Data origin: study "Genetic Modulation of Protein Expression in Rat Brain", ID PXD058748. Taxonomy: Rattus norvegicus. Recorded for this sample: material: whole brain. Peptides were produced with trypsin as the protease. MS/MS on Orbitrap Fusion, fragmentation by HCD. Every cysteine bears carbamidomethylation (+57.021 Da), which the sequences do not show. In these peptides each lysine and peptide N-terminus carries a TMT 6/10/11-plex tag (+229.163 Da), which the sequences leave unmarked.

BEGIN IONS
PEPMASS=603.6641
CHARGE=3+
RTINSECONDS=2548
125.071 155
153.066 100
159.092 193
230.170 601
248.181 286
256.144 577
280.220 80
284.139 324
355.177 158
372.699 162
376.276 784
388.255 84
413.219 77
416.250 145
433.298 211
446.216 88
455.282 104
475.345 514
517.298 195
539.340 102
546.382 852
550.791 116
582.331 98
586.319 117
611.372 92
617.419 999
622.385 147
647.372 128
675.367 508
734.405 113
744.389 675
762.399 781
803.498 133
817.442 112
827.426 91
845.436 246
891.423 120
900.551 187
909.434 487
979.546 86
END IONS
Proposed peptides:
1. WTSASM[+15.9949]PWAAVK	very high
Matched intensity: 82% | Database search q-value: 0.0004 | From protein: Isoaspartyl peptidase/L-asparaginase (Asrgl1, Q8VI04) | Species: Rattus norvegicus | Precursor neutral mass: 1807.970 Da | Residues the ladder does not order: S3-A4
Peak assignments: 617.419: y4 | 546.382: y3 | 376.276: y1 | 762.399: b5 | 744.389: b5-H2O | 230.170: tag ion | 256.144: PW-CO internal | 475.345: y2 | 675.367: b4 | 909.434: b6 | 284.139: PW internal | 845.436: b6-CH4SO | 517.298: b2 | 159.092: imm(W) | 900.551: y6 | 355.177: PWA internal | 416.250: b1 | 803.498: y5 | 647.372: a4 | 891.423: b6-H2O | 586.319: b3-H2O | 734.405: a5 | 582.331: precursor-CH4SO^3 | 388.255: a1